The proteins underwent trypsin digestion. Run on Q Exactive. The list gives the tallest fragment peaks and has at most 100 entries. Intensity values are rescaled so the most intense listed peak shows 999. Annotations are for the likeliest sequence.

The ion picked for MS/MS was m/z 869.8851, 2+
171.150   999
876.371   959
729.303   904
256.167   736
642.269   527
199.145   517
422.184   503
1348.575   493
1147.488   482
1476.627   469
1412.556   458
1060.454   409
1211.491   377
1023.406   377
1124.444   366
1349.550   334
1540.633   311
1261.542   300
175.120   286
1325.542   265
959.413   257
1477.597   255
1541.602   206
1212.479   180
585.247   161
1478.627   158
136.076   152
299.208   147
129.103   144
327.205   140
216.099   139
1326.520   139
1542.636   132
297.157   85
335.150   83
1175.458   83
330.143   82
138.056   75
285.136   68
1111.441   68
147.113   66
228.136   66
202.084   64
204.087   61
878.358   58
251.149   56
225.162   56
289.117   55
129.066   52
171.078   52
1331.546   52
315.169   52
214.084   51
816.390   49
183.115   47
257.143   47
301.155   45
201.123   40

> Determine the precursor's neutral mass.
1737.756 Da, i.e. (m/z − 1.00728) × 2.

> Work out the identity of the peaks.
- 129.07: int GA
- 136.08: imm. Y
- 171.15: a2
- 175.12: y1
- 199.15: b2
- 202.08: int SN
- 216.10: int GAS
- 228.14: int VGA
- 256.17: b3
- 289.12: int SNS
- 299.21: a4
- 315.17: int VGAS
- 327.21: b4
- 330.14: int GASN
- 335.15: y2
- 422.18: y3
- 585.25: y4
- 642.27: y5
- 729.30: y6
- 876.37: y7
- 959.41: y8-CH4SO
- 1023.41: y8
- 1060.45: y9-CH4SO
- 1124.44: y9
- 1147.49: y10-CH4SO
- 1211.49: y10
- 1325.54: y11
- 1412.56: y12
- 1476.63: y14-CH4SO
- 1540.63: y14

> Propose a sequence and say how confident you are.
VVGASNSTM[Oxidation]FSGYSC[Carbamidomethyl]R
Certainty: 99%
Lower-ranked matches: none in contention

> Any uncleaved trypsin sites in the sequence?
No missed cleavages.

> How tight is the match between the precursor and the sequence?
The calculated value is m/z 869.8798, and the resulting error is +6.1 ppm.